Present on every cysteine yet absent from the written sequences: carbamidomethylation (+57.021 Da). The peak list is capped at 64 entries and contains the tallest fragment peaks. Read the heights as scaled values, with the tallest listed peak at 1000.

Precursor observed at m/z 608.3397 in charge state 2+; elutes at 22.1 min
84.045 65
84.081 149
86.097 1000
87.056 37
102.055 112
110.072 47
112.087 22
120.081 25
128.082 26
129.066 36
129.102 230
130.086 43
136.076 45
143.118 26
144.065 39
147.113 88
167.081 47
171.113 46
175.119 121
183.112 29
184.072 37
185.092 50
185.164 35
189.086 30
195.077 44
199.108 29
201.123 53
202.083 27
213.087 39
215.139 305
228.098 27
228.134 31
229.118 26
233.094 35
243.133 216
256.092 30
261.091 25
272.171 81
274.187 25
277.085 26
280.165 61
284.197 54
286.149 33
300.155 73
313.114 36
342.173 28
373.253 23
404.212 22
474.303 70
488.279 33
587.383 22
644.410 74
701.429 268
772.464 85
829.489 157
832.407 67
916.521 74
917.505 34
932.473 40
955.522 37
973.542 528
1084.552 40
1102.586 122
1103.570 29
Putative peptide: IEGSGAGGLTVVR
How sure: 99%
Competing matches: nothing close
PTMs: none
Chemical formula: C51H90N16O18
Share of listed intensity explained: 68%
Bonds covered: 12 of 12
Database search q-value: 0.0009
From protein: Aldose 1-epimerase (HMP0721_0098, E6MDL6)
Position in protein: 163-175
Taxon: Pseudoramibacter alactolyticus
Precursor neutral mass: 1214.665 Da
Assignments: 86.097 = L/I immonium; 973.542 = y11; 215.139 = a2; 701.429 = y7; 243.133 = b2; 829.489 = y9; 1102.586 = y12; 175.119 = y1; 102.055 = E immonium; 772.464 = y8; 916.521 = y10; 644.410 = y6; 300.155 = b3; 474.303 = y4; 84.045 = E-H2O immonium; 201.123 = int. TV; 171.113 = int. GL; 955.522 = y11-H2O; 184.072 = int. GSG-H2O; 129.066 = int. GA; 228.134 = int. GGL; 183.112 = int. TV-H2O; 202.083 = int. GSG; 143.118 = int. GL-CO; 274.187 = y2; 373.253 = y3; 587.383 = y5; 112.087 = R-NH3 immonium

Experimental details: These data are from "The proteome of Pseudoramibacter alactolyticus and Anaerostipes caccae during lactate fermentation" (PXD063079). Species in the dataset: Anaerostipes caccae and Pseudoramibacter alactolyticus. Experimental condition: material: cells; time: mid-exponential phase. Digestion protease: trypsin. Acquired on Q Exactive with HCD.